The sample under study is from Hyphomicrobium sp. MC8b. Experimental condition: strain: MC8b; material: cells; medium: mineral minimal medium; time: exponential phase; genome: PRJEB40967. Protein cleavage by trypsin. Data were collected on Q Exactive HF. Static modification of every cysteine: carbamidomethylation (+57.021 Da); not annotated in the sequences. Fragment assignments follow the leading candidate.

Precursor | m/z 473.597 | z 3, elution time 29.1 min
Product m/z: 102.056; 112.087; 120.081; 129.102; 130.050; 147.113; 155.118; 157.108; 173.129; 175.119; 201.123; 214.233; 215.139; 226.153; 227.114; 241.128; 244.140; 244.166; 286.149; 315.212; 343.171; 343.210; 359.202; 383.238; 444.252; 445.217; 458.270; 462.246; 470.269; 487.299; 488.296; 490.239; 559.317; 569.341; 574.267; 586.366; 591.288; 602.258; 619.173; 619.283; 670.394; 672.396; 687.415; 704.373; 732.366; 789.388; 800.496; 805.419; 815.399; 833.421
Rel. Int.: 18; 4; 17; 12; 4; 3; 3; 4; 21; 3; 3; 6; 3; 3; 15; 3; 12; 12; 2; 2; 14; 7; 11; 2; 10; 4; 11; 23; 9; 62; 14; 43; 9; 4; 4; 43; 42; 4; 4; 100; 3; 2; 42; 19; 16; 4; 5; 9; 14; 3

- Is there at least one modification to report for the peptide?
  Nope.

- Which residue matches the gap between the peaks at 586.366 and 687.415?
  The spacing of 101.049 matches threonine (T), whose residue mass is 101.048.

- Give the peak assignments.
  102.056: imm. E, 112.087: imm. R-NH3, 120.081: imm. F, 129.102: y1-H2O+, 147.113: y1+, 173.129: TV-CO internal, 201.123: TV internal, 215.139: LT internal, 226.153: y2-H2O+, 244.140: SR internal, 244.166: y2+, 286.149: b2+, 343.171: b3+, 343.210: VSR internal, 383.238: y3-NH3+, 444.252: TVSR internal, 462.246: a4+, 470.269: y4-NH3+, 487.299: y4+, 490.239: b4+, 569.341: y5-NH3+, 586.366: y5+, 591.288: a5+, 602.258: b5-NH3+, 619.283: b5+, 670.394: y6-NH3+, 687.415: y6+, 704.373: a6+, 732.366: b6+, 800.496: y7+, 805.419: a7+, 815.399: b7-H2O+, 833.421: b7+

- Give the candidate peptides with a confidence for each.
  REGFELTVSRPK
Certainty: secure
Competing matches: none

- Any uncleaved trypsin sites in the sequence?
  Uncut after R1; total 1.

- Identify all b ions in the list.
  b2, b3, b4, b5, b6 and b7.